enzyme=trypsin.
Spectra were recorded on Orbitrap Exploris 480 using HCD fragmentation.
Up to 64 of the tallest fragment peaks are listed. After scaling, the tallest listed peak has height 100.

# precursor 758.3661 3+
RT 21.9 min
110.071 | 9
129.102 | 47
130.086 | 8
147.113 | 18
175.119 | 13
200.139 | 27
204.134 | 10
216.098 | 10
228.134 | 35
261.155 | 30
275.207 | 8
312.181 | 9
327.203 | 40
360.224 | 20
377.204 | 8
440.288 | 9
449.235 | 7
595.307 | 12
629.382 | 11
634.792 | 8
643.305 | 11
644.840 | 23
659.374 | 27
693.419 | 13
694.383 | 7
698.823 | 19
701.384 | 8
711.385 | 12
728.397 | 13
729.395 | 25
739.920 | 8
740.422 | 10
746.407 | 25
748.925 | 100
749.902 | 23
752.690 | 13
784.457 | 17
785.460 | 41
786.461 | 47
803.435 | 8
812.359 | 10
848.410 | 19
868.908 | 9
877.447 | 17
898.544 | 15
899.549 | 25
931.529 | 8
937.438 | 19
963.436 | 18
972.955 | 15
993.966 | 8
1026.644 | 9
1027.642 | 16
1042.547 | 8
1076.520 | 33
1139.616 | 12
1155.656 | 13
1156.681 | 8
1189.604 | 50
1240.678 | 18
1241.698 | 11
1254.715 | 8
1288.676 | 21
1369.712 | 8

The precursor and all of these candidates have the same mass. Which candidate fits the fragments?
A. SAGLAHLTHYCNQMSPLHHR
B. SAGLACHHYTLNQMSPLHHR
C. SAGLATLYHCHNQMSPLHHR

SAGLAHLTHYCNQMSPLHHR, listed as A. The number of matched b and y ions is 13 for A, 11 for B and 11 for C.

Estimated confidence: very high, 99%
Peak annotations:
m/z 175.12: y1
m/z 312.18: y2
m/z 449.24: y3
m/z 659.37: y5
m/z 746.41: y6
m/z 877.45: y7
m/z 812.36: y13++
m/z 868.91: y14++
m/z 937.44: y15++
m/z 972.96: y16++
m/z 216.10: b3
m/z 634.79: b12++
m/z 698.82: b13++
m/z 728.40: y6-H2O
m/z 752.69: p-NH3+++
m/z 110.07: immonium H
Apparently also in the isolation window: NLVIIDAREDTEK (2+, m/z 758.40): y1 147.11, b2 228.13, b3 327.20, y3 377.20, b4 440.29, y7 848.41, y8 963.44, y9 1076.52, y10 1189.60, y11 1288.68